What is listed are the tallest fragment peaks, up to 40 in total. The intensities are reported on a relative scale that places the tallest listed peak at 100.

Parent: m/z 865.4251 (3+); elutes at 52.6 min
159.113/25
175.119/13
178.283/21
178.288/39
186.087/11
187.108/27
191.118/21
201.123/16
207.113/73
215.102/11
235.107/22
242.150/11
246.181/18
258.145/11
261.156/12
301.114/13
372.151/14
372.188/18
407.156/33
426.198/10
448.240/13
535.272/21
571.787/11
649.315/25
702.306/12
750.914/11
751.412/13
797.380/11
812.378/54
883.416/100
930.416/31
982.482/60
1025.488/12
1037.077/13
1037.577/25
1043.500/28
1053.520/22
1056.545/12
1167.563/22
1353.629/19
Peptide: SVANSQDIDLVVDANAVAYNSSDVK
Estimated confidence: 99%
Chemical formula: C109H176N30O43; Cleavages seen: 16 of 24; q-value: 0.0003; From protein: Chaperone protein Skp (skp, P0AEU9); Residues: 126-150; Organism: Escherichia coli; Measured neutral mass: 2593.253 Da
What each peak is: 883.416 (y8) | 207.113 (AY-CO internal) | 982.482 (y9) | 812.378 (y7) | 930.416 (b9) | 1043.500 (b10) | 187.108 (b2) | 159.113 (a2) | 649.315 (y6) | 1053.520 (y10) | 1167.563 (y11) | 235.107 (AY internal) | 535.272 (y5) | 1353.629 (y13) | 372.188 (b4) | 246.181 (y2) | 372.151 (DANA internal) | 301.114 (DAN internal) | 448.240 (y4) | 702.306 (b7) | 1025.488 (b10-H2O) | 186.087 (AN internal) | 258.145 (b3) | 242.150 (AVA internal) | 797.380 (b8-H2O) | 215.102 (VD internal)

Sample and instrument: Sample origin: Escherichia coli. The protein sample was treated with trypsin for digestion. Instrument = Orbitrap Fusion Lumos.